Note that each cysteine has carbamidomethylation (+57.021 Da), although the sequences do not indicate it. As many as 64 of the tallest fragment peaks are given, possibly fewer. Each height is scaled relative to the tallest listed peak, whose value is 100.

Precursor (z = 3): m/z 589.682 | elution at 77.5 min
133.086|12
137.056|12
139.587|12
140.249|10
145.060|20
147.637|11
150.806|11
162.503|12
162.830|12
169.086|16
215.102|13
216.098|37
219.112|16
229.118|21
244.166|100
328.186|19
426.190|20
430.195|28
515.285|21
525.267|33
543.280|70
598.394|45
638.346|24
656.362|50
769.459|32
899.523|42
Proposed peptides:
- SGAVDIIIVDSVAALVPK (99%)
Elemental formula: C80H139N19O25; Calculated monoisotopic mass: 1766.0190 Da; Matched intensity: 79%; Cleavages seen: 9 of 17; From protein: Protein RecA (recA, B0MJ53); Protein's organism: Anaerostipes caccae
Assigned peaks: y2 (244.17); y6 (598.39); y9 (899.52); b2 (145.06); b3 (216.10); b5 (430.20); b6 (543.28); b7 (656.36); b8 (769.46); b6-H2O (525.27); b7-H2O (638.35); a6 (515.29); VD internal (215.10); DI internal (229.12); VDI internal (328.19)

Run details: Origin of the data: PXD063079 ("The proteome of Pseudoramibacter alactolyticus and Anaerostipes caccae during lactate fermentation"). Species in the dataset: Anaerostipes caccae and Pseudoramibacter alactolyticus. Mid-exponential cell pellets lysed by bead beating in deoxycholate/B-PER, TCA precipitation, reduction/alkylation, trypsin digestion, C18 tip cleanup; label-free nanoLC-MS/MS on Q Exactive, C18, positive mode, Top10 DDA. The digestion used trypsin. Acquisition: HCD on Q Exactive.